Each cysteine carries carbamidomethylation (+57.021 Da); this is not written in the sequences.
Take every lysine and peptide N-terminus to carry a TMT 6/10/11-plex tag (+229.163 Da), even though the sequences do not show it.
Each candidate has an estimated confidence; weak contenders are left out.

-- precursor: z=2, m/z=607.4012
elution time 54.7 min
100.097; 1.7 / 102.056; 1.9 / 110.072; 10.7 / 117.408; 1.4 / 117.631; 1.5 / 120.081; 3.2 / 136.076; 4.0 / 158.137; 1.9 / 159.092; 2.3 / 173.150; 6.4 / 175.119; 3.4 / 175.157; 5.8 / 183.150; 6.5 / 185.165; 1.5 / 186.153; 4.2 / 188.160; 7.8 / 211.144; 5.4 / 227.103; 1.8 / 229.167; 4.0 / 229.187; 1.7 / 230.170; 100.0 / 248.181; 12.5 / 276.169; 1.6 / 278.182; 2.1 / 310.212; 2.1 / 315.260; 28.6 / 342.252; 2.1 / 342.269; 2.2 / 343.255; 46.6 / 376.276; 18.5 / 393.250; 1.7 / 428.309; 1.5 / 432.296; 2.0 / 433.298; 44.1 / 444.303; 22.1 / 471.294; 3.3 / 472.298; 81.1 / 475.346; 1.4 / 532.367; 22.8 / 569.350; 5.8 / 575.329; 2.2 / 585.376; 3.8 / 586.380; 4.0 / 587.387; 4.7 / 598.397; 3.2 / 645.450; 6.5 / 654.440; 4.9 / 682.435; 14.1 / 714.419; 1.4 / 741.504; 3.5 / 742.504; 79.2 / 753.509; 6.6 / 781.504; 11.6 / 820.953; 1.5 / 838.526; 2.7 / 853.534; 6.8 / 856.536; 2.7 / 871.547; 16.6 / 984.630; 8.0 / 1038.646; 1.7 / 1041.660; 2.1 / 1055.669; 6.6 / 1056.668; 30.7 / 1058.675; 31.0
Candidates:
1. LEPLVGK (99%)
Formula: C51[13C]8H102N10[15N]2O14; Calculated mass: 1212.7848 Da; Matched intensity: 73%; Cleavages seen: 6 of 6; Organism: Oreochromis niloticus; Measured neutral mass: 1212.788 Da
Annotation:
- 376.276: y1
- 433.298: y2
- 532.367: y3
- 645.450: y4
- 742.504: y5
- 871.547: y6
- 343.255: b1
- 472.298: b2
- 569.350: b3
- 682.435: b4
- 781.504: b5
- 838.526: b6
- 853.534: y6-H2O
- 315.260: a1
- 444.303: a2
- 654.440: a4
- 753.509: a5
- 598.397: precursor-H2O²⁺
- 183.150: int. PL-CO
- 211.144: int. PL
- 227.103: int. EP
- 310.212: int. PLV
- 102.056: imm(E)
- 230.170: tag ion

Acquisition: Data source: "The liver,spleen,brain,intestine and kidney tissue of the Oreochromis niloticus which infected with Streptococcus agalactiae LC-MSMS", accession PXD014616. Source organism: Oreochromis niloticus niloticus. Sample details: fraction: 5. The digestion used trypsin. Recorded with HCD fragmentation (instrument: Q Exactive).